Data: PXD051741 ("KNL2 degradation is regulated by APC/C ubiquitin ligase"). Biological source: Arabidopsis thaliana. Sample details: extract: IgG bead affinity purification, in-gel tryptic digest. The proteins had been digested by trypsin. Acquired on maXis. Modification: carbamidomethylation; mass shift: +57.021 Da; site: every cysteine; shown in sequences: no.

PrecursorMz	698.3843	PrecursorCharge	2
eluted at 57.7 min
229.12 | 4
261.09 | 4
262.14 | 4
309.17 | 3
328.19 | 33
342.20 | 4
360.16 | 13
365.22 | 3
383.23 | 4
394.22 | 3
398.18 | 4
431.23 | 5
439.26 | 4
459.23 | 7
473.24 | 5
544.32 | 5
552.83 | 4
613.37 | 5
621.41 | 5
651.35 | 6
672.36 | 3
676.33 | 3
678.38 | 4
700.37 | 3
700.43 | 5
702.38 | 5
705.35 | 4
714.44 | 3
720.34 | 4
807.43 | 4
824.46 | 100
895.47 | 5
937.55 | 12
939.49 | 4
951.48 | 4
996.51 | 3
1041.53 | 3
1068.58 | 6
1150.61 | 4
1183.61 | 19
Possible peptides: {"VIDMIPNPLLDR": 0.90}
Calculated mass: 1394.7592 Da | Error: -3.7 ppm | Explained intensity: 69% | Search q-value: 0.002 | Cleavage: one end was not made by the enzyme | Stretches of unproven order: V1-I2, P6-N7, P8-R12
Peak annotations:
| m/z | ion |
|---|---|
| 613.37 | y5 |
| 824.46 | y7 |
| 937.55 | y8 |
| 1068.58 | y9 |
| 1183.61 | y10 |
| 328.19 | b3 |
| 459.23 | b4 |
| 807.43 | y7-NH3 |
| 651.35 | b6-H2O |
| 431.23 | a4 |
| 229.12 | int(ID) |
| 342.20 | int(LLD) |
| 360.16 | int(IDM) |
| 473.24 | int(IDMI) |